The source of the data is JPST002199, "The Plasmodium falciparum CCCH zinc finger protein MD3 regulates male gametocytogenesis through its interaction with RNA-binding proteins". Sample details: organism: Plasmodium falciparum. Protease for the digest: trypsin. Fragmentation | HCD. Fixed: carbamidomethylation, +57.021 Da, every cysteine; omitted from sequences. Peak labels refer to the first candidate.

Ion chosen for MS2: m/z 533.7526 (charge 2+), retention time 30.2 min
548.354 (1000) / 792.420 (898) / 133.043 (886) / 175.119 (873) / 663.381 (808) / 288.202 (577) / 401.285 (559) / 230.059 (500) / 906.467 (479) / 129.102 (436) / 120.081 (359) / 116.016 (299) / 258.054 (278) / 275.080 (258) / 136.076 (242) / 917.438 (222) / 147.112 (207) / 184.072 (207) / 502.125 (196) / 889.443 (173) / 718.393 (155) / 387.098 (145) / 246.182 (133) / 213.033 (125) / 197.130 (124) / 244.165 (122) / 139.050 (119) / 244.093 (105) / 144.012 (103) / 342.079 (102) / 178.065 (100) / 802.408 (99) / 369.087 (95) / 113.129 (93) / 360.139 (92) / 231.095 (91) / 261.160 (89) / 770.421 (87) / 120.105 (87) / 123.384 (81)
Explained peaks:
  175.119 y1
  288.202 y2
  401.285 y3
  548.354 y4
  663.381 y5
  792.420 y6
  906.467 y7
  275.080 b2
  889.443 y7-NH3
  258.054 b2-NH3
  387.098 b3-NH3
  502.125 b4-NH3
  133.043 a1
  244.093 NE internal
  261.160 FL internal
  120.081 immonium F
Proposed sequence: CNEDFLLR, probability 99%
Molecular formula: C45H71N13O15S | Calculated mass: 1065.4913 Da | Explained intensity: 66% | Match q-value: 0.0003 | Observed mass: 1065.491 Da